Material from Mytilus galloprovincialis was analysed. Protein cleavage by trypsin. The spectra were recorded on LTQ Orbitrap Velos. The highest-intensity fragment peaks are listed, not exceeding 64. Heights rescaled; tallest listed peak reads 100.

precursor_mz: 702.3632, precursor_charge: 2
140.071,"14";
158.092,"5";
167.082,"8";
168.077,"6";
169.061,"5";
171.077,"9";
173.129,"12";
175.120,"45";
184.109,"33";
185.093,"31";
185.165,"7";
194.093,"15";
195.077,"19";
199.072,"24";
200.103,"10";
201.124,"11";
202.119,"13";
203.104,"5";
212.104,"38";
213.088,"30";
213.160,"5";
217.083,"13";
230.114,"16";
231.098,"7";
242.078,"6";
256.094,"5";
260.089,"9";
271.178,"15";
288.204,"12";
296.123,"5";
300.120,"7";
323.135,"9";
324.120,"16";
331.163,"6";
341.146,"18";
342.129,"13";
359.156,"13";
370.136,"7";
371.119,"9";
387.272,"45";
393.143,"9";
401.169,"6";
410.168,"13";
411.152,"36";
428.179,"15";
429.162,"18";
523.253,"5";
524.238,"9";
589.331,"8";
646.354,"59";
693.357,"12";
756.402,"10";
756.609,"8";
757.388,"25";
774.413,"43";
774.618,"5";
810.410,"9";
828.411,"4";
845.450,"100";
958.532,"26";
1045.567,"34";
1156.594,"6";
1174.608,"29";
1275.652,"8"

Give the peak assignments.
158.092	y1-NH3+
173.129	internal-SL-CO
175.120	y1+
185.165	internal-VI-CO
199.072	internal-ES-H2O
200.103	internal-AQ
201.124	internal-SL
202.119	a2+
203.104	internal-TE-CO
212.104	b2-H2O+
213.088	b2-NH3+
213.160	internal-VI
217.083	internal-ES
230.114	b2+
231.098	internal-TE
242.078	internal-GSD-H2O
260.089	internal-GSD
271.178	y2-NH3+
288.204	y2+
331.163	a3+
341.146	b3-H2O+
342.129	b3-NH3+
359.156	b3+
387.272	y3+
428.179	b4-H2O+
429.162	b4-NH3+
589.331	y5+
646.354	y6+
693.357	p-H2O++
756.402	y7-H2O+
757.388	y7-NH3+
774.413	y7+
845.450	y8+
958.532	y9+
1045.567	y10+
1156.594	y11-H2O+
1174.608	y11+
1275.652	y12+

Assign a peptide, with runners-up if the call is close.
QTESLAQGSDVIR
Posterior probability: 99%
Not ruled out: -

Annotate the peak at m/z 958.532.
At m/z 958.532: y9+, corresponding to the last 9 residues (LAQGSDVIR), charge 1+.